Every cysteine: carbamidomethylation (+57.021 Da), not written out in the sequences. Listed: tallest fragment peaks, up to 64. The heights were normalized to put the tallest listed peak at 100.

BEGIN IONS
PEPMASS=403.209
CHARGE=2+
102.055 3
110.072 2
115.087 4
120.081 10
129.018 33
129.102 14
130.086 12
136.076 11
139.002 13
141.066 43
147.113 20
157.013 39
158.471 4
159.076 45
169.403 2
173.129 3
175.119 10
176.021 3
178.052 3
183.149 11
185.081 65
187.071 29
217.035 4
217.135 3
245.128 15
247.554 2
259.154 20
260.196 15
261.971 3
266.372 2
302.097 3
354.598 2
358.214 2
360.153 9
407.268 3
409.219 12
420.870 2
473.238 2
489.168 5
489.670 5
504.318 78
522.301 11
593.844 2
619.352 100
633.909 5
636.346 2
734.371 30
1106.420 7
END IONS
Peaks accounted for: 147.113 [y1 +K], 260.196 [y2 +I], 407.268 [y3 +F], 504.318 [y4 +P], 619.352 [y5 +D], 734.371 [y6 +D], 187.071 [b2 +AD], 302.097 [b3 +D], 129.102 [y1-H2O], 130.086 [y1-NH3], 159.076 [a2], 217.135 [internal-PF-CO], 245.128 [internal-PF], 358.214 [internal-PFI], 360.153 [internal-DPF], 473.238 [internal-DPFI], 120.081 [imm(F)]
Top candidate: ADDPFIK [0.99]
Modifications: none | Intensity explained: 54% | Cleavages seen: 6 of 6 | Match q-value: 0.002 | Protein match: N-acetylmuramoyl-L-alanine amidase AmiC (amiC, P63883) | Residues the ladder does not order: none

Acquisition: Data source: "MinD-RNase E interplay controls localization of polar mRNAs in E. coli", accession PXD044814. Biological source: Escherichia coli. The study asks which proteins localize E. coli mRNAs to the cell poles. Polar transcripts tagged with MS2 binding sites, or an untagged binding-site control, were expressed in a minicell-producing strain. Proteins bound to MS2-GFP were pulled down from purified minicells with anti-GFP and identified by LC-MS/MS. Protein digestion was performed with trypsin. Spectra from Q Exactive Plus. The software merged each recognised isotope cluster into one peak at charge 1.